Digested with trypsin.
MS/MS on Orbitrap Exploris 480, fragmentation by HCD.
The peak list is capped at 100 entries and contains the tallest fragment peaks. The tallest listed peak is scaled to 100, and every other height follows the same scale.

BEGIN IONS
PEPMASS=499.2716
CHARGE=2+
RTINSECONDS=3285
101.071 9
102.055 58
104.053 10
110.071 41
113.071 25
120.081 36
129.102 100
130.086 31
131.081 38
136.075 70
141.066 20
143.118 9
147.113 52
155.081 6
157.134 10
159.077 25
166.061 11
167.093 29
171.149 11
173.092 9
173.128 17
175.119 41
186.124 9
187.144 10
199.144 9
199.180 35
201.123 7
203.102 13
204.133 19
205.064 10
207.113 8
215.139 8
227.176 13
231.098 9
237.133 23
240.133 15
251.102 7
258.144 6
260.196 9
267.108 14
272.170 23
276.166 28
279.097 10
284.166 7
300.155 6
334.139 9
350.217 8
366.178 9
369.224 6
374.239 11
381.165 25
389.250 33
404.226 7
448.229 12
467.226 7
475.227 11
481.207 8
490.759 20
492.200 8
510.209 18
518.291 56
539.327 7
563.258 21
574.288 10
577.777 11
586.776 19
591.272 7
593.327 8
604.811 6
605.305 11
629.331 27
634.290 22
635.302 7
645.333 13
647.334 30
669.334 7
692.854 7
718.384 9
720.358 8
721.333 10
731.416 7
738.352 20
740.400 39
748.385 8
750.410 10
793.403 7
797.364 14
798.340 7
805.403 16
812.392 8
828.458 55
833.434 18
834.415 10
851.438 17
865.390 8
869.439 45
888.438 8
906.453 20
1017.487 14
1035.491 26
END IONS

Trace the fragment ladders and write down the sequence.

The precursor is at m/z 499.2716, its charge is 2+, and its neutral mass is 996.529 Da.

y ladder as read from the C-terminus, with water plus a proton (19.018) as the base:
y1 147.113: +128.095 = K
y2 260.196: +113.083 = L/I
y ion 593.327: +333.131 = a gap that could be F + W, or M(+15.99) + W
y ion 740.400: +147.073 = F
y ion 869.439: +129.039 = E
Going from the last y ion to the whole peptide (MH+): 128.10 = K

We read the b series from the N-terminus, starting from a proton (1.007):
b2 258.144: +257.137 = a gap that could be E + K, or R + T
b ion 591.272: +333.128 = a gap that could be F + W, or M(+15.99) + W
b ion 738.352: +147.080 = F
b ion 851.438: +113.086 = L/I
Last b -> MH+ - H2O (whole peptide): 128.09 = K

Across the two ladders, b 591.272 to the complement of y 593.327: 186.06 = a gap that could be A + D, or E + G

These singly charged ions give only part of the sequence: KEF<gap 186.06>FLK. L = Leu or Ile.

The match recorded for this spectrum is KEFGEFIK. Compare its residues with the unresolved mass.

GE accounts for the 186.06 gap (calc. 186.064).
Calculated mass 996.528 Da; observed 996.529 Da.

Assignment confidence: 99%
Assignments: {"147.11": "y1 +K", "260.20": "y2 +I", "593.33": "y5 +GEF", "740.40": "y6 +F", "869.44": "y7 +E", "258.14": "b2 +KE", "591.27": "b5 +FGE", "738.35": "b6 +F", "851.44": "b7 +I", "129.10": "y1-H2O", "130.09": "y1-NH3", "518.29": "y4-H2O", "240.13": "b2-H2O", "490.76": "p-NH3++", "334.14": "internal EFG", "481.21": "internal FGEF", "102.06": "imm(E)", "120.08": "imm(F)"}
Probable second peptide in the scan: ILVHETGTEELTR, charge 3, m/z 499.94; its peaks: y1 175.12, b2 227.18, y2 276.17, y3 389.25, y5 647.33, y6 748.39, b7 750.41, y7 805.40, y8 906.45, y9 1035.49